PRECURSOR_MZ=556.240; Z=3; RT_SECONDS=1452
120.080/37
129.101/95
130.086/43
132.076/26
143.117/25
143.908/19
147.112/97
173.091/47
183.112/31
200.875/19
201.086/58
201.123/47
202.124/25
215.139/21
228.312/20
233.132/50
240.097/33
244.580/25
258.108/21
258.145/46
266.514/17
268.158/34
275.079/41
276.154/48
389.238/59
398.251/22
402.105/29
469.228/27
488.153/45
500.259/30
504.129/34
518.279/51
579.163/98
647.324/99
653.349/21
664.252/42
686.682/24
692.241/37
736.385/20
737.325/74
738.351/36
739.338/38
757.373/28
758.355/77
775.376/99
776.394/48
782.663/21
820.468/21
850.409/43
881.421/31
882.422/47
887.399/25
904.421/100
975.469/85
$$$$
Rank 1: NC(+57.02)SC(+57.02)GLAEQEELEK (0.99)
Modifications: carbamidomethylation on C2 and carbamidomethylation on C4
Formula: C65H107N19O28S2
Matched intensity: 58%
Bonds covered: 10 of 13
Protein's organism: Caenorhabditis elegans
Measured neutral mass: 1665.698 Da
Assignments: 904.42 is y7, 647.32 is y5, 775.38 is y6, 579.16 is b5, 147.11 is y1, 129.10 is y1-H2O, 975.47 is y8, 758.36 is y6-NH3, 389.24 is y3, 201.09 is internal AE, 518.28 is y4, 276.15 is y2, 173.09 is internal AE-CO, 258.15 is y2-H2O, 130.09 is y1-NH3, 664.25 is a6, 275.08 is b2, 692.24 is b6, 504.13 is b4-H2O, 240.10 is internal EQ-H2O, 757.37 is y6-H2O, 887.40 is y7-NH3, 258.11 is internal EQ

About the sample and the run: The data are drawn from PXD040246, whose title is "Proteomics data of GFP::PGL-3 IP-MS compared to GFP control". This sample is of Caenorhabditis elegans origin. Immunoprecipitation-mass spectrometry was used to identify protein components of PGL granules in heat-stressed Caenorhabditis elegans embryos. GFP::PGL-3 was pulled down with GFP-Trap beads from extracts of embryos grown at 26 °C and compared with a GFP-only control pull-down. The sample: material: embryos; treatment: heat stress (26 °C); extract: GFP-Trap immunoprecipitation. The protease here was trypsin. Precursors were fragmented using HCD; instrument: Orbitrap Exploris 480.